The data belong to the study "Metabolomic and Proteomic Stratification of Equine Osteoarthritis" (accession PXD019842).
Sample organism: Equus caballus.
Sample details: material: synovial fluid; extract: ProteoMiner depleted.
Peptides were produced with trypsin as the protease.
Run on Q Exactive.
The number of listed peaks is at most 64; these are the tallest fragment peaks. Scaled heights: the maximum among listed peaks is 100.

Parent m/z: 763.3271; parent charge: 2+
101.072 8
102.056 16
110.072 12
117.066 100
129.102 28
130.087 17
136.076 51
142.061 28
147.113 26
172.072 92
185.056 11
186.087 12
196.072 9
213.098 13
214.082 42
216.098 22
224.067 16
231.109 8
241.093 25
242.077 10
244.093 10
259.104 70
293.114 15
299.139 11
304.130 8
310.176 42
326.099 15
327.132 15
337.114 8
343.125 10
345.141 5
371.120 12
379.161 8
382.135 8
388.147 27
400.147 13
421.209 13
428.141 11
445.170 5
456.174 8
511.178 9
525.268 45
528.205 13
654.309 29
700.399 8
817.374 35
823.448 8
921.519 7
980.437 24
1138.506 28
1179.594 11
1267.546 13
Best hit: [Carbamidomethyl]-SNEGTYYESQYK (toss-up, 60%)
Precursor neutral mass: 1524.640 Da
Peak assignments: imm(Q) = 101.072, imm(E) = 102.056, a1 = 117.066, y1-18 = 129.102, y1-17 = 130.087, imm(Y) = 136.076, y1 = 147.113, int. SQ = 216.098, a2 = 231.109, b2-18 = 241.093, b2-17 = 242.077, int. NE = 244.093, b2 = 259.104, int. YE = 293.114, int. YY-28 = 299.139, y2 = 310.176, int. YY = 327.132, int. ESQ = 345.141, b3-17 = 371.120, int. SQY = 379.161, b3 = 388.147, y3-17 = 421.209, b4-17 = 428.141, b4 = 445.170, int. YYE = 456.174, y4 = 525.268, b5-18 = 528.205, y5 = 654.309, y6 = 817.374, y7 = 980.437, y9 = 1138.506, y10 = 1267.546